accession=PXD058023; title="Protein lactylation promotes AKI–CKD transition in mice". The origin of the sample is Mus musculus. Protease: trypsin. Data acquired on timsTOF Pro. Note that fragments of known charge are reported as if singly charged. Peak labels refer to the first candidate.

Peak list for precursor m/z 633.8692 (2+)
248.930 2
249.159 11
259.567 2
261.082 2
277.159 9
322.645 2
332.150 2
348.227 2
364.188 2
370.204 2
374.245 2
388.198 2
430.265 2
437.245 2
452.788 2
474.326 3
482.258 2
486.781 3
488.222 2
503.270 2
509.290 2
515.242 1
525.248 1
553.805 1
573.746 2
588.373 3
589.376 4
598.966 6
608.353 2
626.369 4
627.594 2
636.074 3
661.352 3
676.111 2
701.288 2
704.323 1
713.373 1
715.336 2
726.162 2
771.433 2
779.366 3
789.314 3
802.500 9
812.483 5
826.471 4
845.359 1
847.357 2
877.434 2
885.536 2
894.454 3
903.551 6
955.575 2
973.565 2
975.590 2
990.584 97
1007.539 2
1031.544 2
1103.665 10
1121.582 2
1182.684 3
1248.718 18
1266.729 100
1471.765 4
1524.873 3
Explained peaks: {"474.326": "y4", "588.373": "y5", "802.500": "y6", "903.551": "y7", "990.584": "y8", "1103.665": "y9", "277.159": "b2", "364.188": "b3", "894.454": "b7", "1007.539": "b8", "885.536": "y7-H2O", "973.565": "y8-NH3", "486.781": "y8-H2O 2+", "661.352": "b5-H2O", "388.198": "b6-H2O 2+", "877.434": "b7-NH3", "249.159": "a2", "1266.729": "parent"}
Rank 1: YLSTK[hydroxyisobutyryl]NTILK
Reliability: strong
Chemical formula: C58H99N13O18
Calculated mass: 1265.7231 Da
Bonds covered: 8 of 9
Observed mass: 1265.724 Da
Cleavage: one end was not made by the enzyme